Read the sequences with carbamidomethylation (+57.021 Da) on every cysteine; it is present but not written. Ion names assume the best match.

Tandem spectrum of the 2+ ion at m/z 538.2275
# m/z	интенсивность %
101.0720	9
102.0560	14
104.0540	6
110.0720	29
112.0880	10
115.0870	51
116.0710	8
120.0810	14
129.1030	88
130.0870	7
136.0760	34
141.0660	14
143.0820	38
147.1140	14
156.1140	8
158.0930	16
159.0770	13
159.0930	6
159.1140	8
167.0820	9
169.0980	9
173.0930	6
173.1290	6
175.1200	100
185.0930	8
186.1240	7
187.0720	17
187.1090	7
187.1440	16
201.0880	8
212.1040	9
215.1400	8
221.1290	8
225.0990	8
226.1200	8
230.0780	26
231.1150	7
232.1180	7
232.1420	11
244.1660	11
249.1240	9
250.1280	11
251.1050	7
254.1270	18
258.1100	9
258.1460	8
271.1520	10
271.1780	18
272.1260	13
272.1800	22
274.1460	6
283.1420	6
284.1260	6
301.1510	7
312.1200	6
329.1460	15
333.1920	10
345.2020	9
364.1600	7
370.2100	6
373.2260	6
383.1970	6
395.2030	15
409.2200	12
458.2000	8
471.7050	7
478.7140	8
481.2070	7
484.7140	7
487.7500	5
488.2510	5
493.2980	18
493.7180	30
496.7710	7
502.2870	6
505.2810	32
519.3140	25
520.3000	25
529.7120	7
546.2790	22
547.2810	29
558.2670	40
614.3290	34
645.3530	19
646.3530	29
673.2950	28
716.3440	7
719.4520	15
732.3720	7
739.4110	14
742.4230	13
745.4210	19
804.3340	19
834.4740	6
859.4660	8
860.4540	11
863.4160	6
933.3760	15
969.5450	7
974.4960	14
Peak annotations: 102.0560 -> imm. E | 104.0540 -> imm. M | 112.0880 -> imm. R-NH3 | 115.0870 -> a2 | 136.0760 -> imm. Y | 143.0820 -> b2 | 158.0930 -> y1-NH3 | 175.1200 -> y1 | 232.1420 -> y2 | 272.1260 -> b3 | 395.2030 -> y3 | 529.7120 -> prec-NH3 2+ | 558.2670 -> y4 | 673.2950 -> y5 | 804.3340 -> y6 | 933.3760 -> y7
Likeliest peptide: AAEMDYYGR [near certain]
Calculated mass: 1074.4440 Da | Error: -3.3 ppm | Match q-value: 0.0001 | Protein: 1,3-beta-glucan synthase (do, Q7S0A7) | Position in protein: 131-139

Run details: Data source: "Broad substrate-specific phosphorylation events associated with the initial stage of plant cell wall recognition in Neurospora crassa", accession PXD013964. Origin (species): Neurospora crassa. Experimental condition: strain: FGSC 2489; genotype: wild type; medium: Vogel's salts, pre-grown on 2% sucrose; treatment: D-xylose; dose: 2 mM; time: 2 minute. The protease used was trypsin. The measurements were made on Q Exactive.